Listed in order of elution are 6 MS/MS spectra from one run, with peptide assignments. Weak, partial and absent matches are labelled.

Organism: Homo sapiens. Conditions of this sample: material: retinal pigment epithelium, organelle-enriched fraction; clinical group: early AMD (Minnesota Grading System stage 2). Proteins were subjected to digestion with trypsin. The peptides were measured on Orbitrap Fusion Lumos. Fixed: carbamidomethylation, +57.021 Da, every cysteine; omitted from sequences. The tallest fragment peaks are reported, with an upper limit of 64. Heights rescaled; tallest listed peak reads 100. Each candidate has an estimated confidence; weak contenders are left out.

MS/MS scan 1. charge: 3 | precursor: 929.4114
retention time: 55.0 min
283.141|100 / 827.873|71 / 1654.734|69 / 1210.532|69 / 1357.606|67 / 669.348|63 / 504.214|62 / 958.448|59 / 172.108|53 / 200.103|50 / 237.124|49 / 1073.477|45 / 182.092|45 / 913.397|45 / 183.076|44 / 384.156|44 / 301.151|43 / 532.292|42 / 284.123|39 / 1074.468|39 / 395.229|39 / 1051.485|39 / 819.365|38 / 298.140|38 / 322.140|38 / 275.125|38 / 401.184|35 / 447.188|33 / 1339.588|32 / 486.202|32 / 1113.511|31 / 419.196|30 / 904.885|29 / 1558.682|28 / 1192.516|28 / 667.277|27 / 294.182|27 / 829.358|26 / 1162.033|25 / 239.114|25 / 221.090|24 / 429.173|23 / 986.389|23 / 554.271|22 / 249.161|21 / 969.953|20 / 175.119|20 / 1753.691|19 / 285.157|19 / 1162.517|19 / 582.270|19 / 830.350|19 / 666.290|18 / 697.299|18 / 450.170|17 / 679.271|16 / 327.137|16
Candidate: none found
Some peaks fit a peptide that may have been co-isolated: QATYGYYLGNPAEFHDSSDHHTFK [z=3] - 200.103: b2 | 294.182: y2 | 301.151: b3 | 395.229: y3 | 532.292: y4 | 669.348: y5 | 1654.734: y14

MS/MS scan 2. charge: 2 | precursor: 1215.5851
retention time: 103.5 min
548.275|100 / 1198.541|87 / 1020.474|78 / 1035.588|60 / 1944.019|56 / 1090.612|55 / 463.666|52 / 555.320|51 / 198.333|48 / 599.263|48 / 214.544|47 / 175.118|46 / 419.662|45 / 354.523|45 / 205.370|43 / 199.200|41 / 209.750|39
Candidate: unassigned

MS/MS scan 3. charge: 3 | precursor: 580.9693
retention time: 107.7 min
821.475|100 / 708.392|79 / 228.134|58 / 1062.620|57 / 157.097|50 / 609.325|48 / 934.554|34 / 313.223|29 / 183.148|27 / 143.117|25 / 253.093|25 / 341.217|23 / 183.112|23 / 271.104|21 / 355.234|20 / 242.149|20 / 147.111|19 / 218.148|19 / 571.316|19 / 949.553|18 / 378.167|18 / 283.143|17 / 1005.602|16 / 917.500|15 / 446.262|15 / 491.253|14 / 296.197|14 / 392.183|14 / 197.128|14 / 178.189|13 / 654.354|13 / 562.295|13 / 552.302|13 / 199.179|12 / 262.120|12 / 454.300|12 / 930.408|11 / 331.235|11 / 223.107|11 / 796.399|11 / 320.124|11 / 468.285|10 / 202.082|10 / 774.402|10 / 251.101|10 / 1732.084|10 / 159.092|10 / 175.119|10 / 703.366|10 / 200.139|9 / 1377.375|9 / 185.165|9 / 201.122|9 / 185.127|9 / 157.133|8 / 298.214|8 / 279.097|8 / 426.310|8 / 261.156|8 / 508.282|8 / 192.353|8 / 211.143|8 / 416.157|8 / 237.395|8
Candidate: unidentified

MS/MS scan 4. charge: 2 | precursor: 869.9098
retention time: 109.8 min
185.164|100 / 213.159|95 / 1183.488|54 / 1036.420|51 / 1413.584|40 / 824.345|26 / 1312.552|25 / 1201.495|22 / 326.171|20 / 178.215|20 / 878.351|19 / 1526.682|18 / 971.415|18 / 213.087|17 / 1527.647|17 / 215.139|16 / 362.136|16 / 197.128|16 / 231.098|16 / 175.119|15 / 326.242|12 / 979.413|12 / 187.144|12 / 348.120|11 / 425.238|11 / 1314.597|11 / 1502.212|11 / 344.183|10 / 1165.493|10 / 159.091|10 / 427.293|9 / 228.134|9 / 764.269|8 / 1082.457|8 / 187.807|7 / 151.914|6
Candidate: unknown

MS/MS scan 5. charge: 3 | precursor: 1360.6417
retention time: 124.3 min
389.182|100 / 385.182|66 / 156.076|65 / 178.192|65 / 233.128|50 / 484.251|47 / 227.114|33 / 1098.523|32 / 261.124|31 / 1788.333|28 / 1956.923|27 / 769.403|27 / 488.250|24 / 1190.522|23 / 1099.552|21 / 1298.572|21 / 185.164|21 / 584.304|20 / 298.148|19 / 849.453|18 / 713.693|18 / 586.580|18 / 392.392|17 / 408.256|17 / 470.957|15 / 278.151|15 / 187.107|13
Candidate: no confident match

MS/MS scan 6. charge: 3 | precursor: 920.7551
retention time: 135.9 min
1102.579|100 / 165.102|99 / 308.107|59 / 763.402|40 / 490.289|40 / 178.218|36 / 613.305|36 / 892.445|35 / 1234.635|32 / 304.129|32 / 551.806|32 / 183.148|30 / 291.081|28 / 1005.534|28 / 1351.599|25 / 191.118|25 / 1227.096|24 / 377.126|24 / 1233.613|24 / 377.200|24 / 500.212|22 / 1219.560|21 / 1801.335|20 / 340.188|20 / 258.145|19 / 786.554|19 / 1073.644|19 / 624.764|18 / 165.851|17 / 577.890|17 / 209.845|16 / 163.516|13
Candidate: unknown
Some peaks fit a peptide that may have been co-isolated: FCSINSGLHSYMEMPLECILTEK [z=3] - 308.107: b2 | 377.200: y3 | 490.289: y4 | 763.402: y6 | 892.445: y7 | 1005.534: y8 | 1102.579: y9